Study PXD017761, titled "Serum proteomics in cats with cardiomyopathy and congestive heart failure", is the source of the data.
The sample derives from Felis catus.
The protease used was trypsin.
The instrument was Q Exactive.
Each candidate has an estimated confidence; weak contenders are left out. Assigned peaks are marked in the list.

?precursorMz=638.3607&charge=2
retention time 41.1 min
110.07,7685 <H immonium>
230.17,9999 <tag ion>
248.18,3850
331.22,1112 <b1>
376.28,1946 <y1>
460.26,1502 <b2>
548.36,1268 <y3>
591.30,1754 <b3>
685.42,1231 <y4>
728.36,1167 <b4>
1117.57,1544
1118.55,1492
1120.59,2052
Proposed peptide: [TMT6plex]-TEMHTAK[TMT6plex]
Conf.: 99%
PTMs: a TMT 6/10/11-plex tag on the N-terminus and a TMT 6/10/11-plex tag on K7 | Chemical formula: C49[13C]8H96N12[15N]2O16S | Precursor error: +0.8 ppm | Neutral mass: 1274.707 Da | Specificity: one end was not made by the enzyme | Order not shown by the fragments: T5-A6